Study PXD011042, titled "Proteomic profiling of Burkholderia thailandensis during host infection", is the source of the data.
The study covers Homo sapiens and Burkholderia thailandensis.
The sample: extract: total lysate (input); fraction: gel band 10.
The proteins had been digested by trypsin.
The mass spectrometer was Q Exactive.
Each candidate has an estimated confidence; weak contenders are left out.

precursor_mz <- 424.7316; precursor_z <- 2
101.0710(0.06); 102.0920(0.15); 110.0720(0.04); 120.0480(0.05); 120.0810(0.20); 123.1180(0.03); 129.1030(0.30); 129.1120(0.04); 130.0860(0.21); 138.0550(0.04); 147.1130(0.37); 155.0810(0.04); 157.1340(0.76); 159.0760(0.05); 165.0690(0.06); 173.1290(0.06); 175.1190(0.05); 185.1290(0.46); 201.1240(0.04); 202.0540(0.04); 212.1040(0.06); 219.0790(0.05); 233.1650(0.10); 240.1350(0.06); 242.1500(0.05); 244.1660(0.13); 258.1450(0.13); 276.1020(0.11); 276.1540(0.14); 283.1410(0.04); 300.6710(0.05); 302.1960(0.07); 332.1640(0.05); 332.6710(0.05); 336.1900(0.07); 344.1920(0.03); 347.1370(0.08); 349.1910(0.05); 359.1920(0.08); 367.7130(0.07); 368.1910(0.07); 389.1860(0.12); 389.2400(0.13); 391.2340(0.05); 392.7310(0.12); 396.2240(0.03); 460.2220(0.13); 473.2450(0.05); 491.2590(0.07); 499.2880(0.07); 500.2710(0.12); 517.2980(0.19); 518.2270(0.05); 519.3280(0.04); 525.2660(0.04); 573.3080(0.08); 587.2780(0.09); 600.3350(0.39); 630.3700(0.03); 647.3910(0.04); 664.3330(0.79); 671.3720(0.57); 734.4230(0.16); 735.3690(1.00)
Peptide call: LAM(ox)QLEK
How sure: 0.99
Theoretical neutral mass: 847.4473 Da; Bonds covered: 6 of 6; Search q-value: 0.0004; From protein: Citrate synthase (gltA, A0AAW9CW84); Protein positions: 344-350; Species: Burkholderia thailandensis
Ions assigned:
101.0710(0.06) imm(Q); 102.0920(0.15) unassigned; 110.0720(0.04) unassigned; 120.0480(0.05) unassigned; 120.0810(0.20) unassigned; 123.1180(0.03) unassigned; 129.1030(0.30) y1-H2O; 129.1120(0.04) unassigned; 130.0860(0.21) y1-NH3; 138.0550(0.04) unassigned; 147.1130(0.37) y1; 155.0810(0.04) unassigned; 157.1340(0.76) a2; 159.0760(0.05) unassigned; 165.0690(0.06) unassigned; 173.1290(0.06) unassigned; 175.1190(0.05) unassigned; 185.1290(0.46) b2; 201.1240(0.04) unassigned; 202.0540(0.04) unassigned; 212.1040(0.06) unassigned; 219.0790(0.05) internal AM(ox); 233.1650(0.10) unassigned; 240.1350(0.06) unassigned; 242.1500(0.05) internal QL; 244.1660(0.13) unassigned; 258.1450(0.13) y2-H2O; 276.1020(0.11) internal M(ox)Q; 276.1540(0.14) y2; 283.1410(0.04) unassigned; 300.6710(0.05) y5-CH4SO++; 302.1960(0.07) unassigned; 332.1640(0.05) b3; 332.6710(0.05) y5++; 336.1900(0.07) y6-CH4SO++; 344.1920(0.03) unassigned; 347.1370(0.08) internal AM(ox)Q; 349.1910(0.05) unassigned; 359.1920(0.08) unassigned; 367.7130(0.07) unassigned; 368.1910(0.07) y6++; 389.1860(0.12) internal M(ox)QL; 389.2400(0.13) y3; 391.2340(0.05) unassigned; 392.7310(0.12) prec-CH4SO++; 396.2240(0.03) b4-CH4SO; 460.2220(0.13) b4; 473.2450(0.05) unassigned; 491.2590(0.07) unassigned; 499.2880(0.07) y4-H2O; 500.2710(0.12) y4-NH3; 517.2980(0.19) y4; 518.2270(0.05) internal M(ox)QLE; 519.3280(0.04) unassigned; 525.2660(0.04) unassigned; 573.3080(0.08) b5; 587.2780(0.09) unassigned; 600.3350(0.39) y5-CH4SO; 630.3700(0.03) unassigned; 647.3910(0.04) unassigned; 664.3330(0.79) y5; 671.3720(0.57) y6-CH4SO; 734.4230(0.16) unassigned; 735.3690(1.00) y6